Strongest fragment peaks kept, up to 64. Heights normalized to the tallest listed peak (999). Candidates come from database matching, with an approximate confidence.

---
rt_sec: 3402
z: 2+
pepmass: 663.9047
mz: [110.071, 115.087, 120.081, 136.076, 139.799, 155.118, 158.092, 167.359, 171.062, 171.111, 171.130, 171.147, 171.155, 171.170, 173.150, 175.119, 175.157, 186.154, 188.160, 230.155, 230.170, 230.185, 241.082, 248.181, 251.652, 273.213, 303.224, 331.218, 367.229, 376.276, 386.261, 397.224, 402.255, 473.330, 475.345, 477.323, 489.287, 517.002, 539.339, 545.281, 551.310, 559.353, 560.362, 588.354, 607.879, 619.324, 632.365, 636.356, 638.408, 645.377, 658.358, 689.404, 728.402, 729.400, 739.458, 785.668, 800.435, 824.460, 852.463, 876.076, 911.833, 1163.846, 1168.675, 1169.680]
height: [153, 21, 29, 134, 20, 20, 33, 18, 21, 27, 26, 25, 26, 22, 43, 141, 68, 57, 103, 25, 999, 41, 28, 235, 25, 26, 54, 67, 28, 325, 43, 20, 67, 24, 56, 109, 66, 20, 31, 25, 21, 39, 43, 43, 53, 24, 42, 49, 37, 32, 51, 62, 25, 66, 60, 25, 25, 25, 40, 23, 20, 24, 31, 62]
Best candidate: [+229.1629]-TASVTYVK[+229.1629] (99%)
Modified residues: a TMT 6/10/11-plex tag on the N-terminus and a TMT 6/10/11-plex tag on K8
Elemental formula: C55[13C]8H105N11[15N]2O17
Theoretical neutral mass: 1325.7960 Da
Mass error: -0.9 ppm
Bonds covered: 7 of 7
Protein match: Zinc finger protein 77 (ZNF77, Q15935)
Location: 197-204
Taxon: Homo sapiens
Residues the ladder does not order: none
Identified fragments:
mz,ion
136.076,immonium Y
230.170,tag ion
303.224,a1
331.218,b1
376.276,y1
402.255,b2
475.345,y2
489.287,b3
560.362,a4
588.354,b4
638.408,y3
689.404,b5
739.458,y4
852.463,b6

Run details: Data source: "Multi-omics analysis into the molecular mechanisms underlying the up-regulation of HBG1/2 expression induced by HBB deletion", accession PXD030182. Organism of origin: Homo sapiens. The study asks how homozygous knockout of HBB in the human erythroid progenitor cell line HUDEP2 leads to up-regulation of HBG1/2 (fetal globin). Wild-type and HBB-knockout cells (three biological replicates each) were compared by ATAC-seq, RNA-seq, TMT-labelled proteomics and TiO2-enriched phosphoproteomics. Sample details: strain: HUDEP2; material: cells; mixed conditions: wild type and HBB knockout. The peptides result from digestion with trypsin. How were the spectra acquired? On LTQ Orbitrap, using HCD.